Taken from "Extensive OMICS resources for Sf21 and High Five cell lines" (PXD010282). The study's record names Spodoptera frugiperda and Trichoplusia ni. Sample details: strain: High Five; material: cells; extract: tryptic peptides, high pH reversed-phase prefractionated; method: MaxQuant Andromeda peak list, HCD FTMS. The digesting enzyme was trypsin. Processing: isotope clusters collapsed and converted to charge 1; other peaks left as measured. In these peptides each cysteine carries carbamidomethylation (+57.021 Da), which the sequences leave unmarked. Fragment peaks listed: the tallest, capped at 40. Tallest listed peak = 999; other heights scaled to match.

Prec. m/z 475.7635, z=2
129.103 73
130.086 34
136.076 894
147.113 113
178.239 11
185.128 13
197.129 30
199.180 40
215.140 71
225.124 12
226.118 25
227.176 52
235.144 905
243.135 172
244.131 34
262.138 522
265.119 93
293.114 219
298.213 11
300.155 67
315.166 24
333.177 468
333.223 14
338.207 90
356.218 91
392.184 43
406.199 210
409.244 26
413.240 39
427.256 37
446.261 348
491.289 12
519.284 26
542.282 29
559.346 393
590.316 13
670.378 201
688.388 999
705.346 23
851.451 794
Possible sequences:
1. VYELLADK | 99%
Modified residues: none; Formula: C44H71N9O14; Precursor error: +0.4 ppm; Bonds covered: 7 of 7; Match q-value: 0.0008; Observed mass: 949.512 Da; Cleavage: one end was not made by the enzyme; Residues whose order the peaks leave open: none
Peaks accounted for: {"147.113": "y1", "262.138": "y2", "333.177": "y3", "446.261": "y4", "559.346": "y5", "688.388": "y6", "851.451": "y7", "392.184": "b3", "129.103": "y1-H2O", "130.086": "y1-NH3", "244.131": "y2-H2O", "315.166": "y3-H2O", "670.378": "y6-H2O", "235.144": "a2", "185.128": "int. LA", "199.180": "int. LL-CO", "215.140": "int. EL-CO", "225.124": "int. EL-H2O", "227.176": "int. LL", "243.135": "int. EL", "265.119": "int. YE-CO", "293.114": "int. YE", "298.213": "int. LLA", "300.155": "int. LAD", "338.207": "int. ELL-H2O", "356.218": "int. ELL", "406.199": "int. YEL", "413.240": "int. LLAD", "427.256": "int. ELLA", "519.284": "int. YELL", "136.076": "imm Y"}